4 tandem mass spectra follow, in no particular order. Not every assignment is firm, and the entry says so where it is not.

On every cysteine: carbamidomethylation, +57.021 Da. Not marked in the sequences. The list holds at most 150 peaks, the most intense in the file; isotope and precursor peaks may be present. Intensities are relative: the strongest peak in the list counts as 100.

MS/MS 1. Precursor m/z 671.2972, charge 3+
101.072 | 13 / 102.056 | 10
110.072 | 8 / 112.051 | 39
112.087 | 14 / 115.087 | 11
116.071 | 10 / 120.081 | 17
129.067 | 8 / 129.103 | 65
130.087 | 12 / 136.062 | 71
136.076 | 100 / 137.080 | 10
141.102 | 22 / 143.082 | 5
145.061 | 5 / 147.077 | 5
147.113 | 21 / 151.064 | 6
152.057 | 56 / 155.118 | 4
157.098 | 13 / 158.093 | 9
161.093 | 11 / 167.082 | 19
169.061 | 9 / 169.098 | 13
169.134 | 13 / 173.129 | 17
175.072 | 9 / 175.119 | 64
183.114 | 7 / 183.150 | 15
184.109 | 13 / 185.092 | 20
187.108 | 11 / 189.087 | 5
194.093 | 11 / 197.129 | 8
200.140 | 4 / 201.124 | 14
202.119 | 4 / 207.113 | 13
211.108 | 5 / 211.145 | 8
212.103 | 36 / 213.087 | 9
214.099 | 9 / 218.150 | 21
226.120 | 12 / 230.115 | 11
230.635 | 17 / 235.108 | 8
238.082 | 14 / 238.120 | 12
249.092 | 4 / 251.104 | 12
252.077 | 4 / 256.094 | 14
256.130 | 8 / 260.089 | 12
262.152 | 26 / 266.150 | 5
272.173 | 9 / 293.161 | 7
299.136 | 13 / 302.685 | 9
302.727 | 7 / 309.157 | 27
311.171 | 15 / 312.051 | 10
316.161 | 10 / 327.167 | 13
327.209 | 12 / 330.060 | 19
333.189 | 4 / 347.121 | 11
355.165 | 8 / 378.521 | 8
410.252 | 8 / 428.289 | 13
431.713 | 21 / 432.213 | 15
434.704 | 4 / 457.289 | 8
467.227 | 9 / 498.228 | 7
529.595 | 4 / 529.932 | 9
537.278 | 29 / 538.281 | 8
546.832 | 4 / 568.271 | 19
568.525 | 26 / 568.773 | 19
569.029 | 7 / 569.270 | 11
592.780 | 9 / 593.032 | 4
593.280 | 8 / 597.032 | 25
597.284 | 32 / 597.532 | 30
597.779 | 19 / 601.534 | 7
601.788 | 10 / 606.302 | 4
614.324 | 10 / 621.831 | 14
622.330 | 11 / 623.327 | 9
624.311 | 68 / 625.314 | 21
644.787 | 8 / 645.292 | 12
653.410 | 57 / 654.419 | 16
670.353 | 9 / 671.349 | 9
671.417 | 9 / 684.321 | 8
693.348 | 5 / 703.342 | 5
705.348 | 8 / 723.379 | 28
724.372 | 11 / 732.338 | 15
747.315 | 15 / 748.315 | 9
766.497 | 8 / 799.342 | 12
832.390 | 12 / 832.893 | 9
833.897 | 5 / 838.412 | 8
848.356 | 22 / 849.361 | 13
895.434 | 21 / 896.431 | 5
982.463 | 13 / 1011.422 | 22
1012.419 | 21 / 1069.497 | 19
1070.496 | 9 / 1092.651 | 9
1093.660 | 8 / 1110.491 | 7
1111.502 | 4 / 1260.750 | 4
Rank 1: YAKS[+79.9663]NDALSSGDVSGFSAR
ID confidence: 95%
Theoretical neutral mass: 2010.8684 Da; Intensity explained: 24%; Organism: Neurospora crassa; Neutral mass: 2010.870 Da
Labelled peaks: 175.119 is y1, 333.189 is y3, 537.278 is y5, 624.311 is y6, 723.379 is y7, 838.412 is y8, 895.434 is y9, 982.463 is y10, 1069.497 is y11, 235.108 is b2, 158.093 is y1-NH3, 316.161 is y3-NH3, 606.302 is y6-H2O, 732.338 is b7-H3PO4, 207.113 is a2, 260.089 is internal SGD, 347.121 is internal SSGD, 112.087 is immonium R-NH3, 120.081 is immonium F, 136.076 is immonium Y, 137.080 is immonium Y 13C, 538.281 is y5 13C, 625.314 is y6 13C, 896.431 is y9 13C, 1070.496 is y11 13C

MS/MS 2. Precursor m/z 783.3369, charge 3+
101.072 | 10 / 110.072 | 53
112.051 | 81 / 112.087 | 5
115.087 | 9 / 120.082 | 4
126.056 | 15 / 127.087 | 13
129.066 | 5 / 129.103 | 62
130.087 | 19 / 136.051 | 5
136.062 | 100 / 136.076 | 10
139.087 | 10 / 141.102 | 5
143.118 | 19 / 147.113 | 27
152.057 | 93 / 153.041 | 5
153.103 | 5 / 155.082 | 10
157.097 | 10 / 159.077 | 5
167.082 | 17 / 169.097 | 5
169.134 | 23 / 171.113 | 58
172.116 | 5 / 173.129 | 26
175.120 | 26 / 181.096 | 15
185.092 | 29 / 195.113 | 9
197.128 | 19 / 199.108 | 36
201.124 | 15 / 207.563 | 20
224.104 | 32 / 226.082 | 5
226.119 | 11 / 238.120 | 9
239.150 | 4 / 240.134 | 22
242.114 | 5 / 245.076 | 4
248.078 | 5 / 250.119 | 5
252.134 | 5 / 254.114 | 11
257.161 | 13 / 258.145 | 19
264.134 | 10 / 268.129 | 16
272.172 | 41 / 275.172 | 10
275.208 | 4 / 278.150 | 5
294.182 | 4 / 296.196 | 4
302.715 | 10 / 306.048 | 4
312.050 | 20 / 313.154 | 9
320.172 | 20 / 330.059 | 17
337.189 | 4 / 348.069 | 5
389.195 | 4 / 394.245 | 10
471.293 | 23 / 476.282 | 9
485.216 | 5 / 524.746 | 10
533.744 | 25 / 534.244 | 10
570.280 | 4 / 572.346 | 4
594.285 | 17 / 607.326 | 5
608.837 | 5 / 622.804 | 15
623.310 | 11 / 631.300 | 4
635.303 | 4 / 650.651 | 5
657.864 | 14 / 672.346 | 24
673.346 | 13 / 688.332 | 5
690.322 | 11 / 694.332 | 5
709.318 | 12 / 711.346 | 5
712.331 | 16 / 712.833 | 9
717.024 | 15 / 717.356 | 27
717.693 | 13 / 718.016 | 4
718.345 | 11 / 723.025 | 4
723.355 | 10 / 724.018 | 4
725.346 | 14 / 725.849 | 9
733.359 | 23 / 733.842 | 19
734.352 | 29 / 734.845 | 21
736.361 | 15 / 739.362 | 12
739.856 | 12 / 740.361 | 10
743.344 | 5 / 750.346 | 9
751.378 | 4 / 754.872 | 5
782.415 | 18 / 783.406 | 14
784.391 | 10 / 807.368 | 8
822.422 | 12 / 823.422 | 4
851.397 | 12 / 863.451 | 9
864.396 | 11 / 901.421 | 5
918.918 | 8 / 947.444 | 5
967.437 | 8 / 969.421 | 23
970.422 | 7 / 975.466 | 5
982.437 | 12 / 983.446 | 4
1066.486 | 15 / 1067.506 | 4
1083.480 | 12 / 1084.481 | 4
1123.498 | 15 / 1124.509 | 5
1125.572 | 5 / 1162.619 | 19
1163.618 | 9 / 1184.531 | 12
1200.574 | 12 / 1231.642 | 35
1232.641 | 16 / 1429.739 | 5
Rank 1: S[+79.9663]LHSNSQAGTTTTMDEMSNKK
ID confidence: 45%
Other possibilities: SLHS[+79.9663]NSQAGTTTTMDEMSNKK, probability 20%; SLHSNS[+79.9663]QAGTTTTMDEMSNKK, probability 10%; SLHSNSQAGT[+79.9663]TTTMDEMSNKK, probability 5%
Organism: Neurospora crassa; Neutral mass: 2346.989 Da
Labelled peaks, taking the likeliest candidate: 147.113 is y1, 275.208 is y2, 476.282 is y4, 607.326 is y5, 736.361 is y6, 851.397 is y7, 982.437 is y8, 1083.480 is y9, 1184.531 is y10, 129.103 is y1-H2O, 130.087 is y1-NH3, 718.345 is y6-H2O, 320.172 is b3-H3PO4, 807.368 is b8-H3PO4, 864.396 is b9-H3PO4, 1066.486 is b11-H3PO4, 533.744 is b11-H3PO4^2+, 101.072 is immonium Q, 110.072 is immonium H, 534.244 is b11-H3PO4^2+ 13C, 983.446 is y8 13C, 1084.481 is y9 13C

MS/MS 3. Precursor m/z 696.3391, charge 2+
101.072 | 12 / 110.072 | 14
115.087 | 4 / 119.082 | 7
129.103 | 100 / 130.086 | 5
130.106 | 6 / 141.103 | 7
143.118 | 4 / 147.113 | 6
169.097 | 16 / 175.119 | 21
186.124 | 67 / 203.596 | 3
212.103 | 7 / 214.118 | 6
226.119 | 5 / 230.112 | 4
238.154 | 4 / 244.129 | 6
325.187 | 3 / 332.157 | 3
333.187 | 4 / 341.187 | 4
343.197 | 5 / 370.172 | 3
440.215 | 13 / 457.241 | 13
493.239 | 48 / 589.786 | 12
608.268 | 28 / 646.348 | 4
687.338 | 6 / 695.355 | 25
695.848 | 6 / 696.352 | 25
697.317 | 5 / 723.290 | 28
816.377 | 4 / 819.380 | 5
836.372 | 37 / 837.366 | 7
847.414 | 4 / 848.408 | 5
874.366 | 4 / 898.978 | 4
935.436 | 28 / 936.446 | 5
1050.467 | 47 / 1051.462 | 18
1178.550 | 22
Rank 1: NVKDVIDDGSSSR
ID confidence: 99%
Theoretical neutral mass: 1390.6688 Da; Intensity explained: 57%; Organism: Neurospora crassa; Neutral mass: 1390.664 Da
Labelled peaks: 175.119 is y1, 493.239 is y5, 608.268 is y6, 723.290 is y7, 836.372 is y8, 935.436 is y9, 1050.467 is y10, 1178.550 is y11, 589.786 is y11^2+, 214.118 is b2, 457.241 is b4, 332.157 is y3-NH3, 325.187 is b3-NH3, 440.215 is b4-NH3, 186.124 is a2, 687.338 is p-H2O^2+, 244.129 is internal KD, 343.197 is internal VKD, 936.446 is y9 13C, 1051.462 is y10 13C

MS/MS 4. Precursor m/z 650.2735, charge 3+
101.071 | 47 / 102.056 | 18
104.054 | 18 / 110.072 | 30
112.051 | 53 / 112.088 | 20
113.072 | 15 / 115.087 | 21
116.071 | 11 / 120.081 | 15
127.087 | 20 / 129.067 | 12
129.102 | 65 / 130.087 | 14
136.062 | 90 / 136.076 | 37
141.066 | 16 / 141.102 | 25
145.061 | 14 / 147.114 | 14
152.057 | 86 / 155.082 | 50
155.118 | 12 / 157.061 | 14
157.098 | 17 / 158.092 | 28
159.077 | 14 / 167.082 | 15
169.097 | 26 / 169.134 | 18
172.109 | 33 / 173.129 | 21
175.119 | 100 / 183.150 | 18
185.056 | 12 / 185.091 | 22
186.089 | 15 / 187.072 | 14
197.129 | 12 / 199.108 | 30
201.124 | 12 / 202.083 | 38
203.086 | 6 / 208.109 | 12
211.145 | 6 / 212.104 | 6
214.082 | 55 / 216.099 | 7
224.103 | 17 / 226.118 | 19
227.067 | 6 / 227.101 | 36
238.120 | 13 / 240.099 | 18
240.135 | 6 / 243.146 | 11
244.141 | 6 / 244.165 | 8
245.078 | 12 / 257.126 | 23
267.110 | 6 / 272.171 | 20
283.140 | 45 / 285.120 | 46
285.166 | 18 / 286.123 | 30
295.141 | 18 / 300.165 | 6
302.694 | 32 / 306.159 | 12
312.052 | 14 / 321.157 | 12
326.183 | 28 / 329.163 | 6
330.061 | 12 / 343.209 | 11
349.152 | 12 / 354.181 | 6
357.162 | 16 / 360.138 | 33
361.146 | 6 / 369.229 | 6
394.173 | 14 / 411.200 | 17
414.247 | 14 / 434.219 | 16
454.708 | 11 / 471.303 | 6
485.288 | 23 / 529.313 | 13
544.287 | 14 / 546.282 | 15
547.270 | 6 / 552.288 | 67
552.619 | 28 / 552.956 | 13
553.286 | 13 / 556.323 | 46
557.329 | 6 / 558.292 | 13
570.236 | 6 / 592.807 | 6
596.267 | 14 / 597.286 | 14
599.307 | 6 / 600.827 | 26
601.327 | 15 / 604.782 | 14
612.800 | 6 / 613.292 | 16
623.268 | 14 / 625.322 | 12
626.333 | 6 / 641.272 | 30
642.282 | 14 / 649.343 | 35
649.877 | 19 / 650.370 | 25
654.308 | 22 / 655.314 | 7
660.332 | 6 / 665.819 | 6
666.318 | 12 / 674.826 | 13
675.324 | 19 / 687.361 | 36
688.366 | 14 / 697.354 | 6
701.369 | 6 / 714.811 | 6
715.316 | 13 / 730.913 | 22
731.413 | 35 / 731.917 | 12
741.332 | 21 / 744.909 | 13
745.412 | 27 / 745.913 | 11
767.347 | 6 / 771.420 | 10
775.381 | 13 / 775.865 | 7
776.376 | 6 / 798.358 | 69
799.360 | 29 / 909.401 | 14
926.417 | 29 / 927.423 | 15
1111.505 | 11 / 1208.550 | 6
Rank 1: RQSS[+79.9663]NTNS[+79.9663]NIMAAAPAR
ID confidence: 25%
Other possibilities: RQSSNT[+79.9663]NS[+79.9663]NIMAAAPAR, probability 25%; RQS[+79.9663]SNTNS[+79.9663]NIMAAAPAR, probability 15%; RQSS[+79.9663]NT[+79.9663]NSNIMAAAPAR, probability 10%
Neutral mass: 1947.799 Da
Labelled peaks, taking the likeliest candidate: 175.119 is y1, 343.209 is y3, 172.109 is y3^2+, 414.247 is y4, 485.288 is y5, 243.146 is y5^2+, 556.323 is y6, 687.361 is y7, 285.166 is b2, 158.092 is y1-NH3, 326.183 is y3-NH3, 101.071 is immonium Q, 104.054 is immonium M, 112.088 is immonium R-NH3, 557.329 is y6 13C, 688.366 is y7 13C

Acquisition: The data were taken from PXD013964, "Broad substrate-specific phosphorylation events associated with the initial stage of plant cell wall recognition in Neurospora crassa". The biological source of the sample is Neurospora crassa. Proteins were subjected to digestion with trypsin. The mass spectrometer used for acquisition was Q Exactive.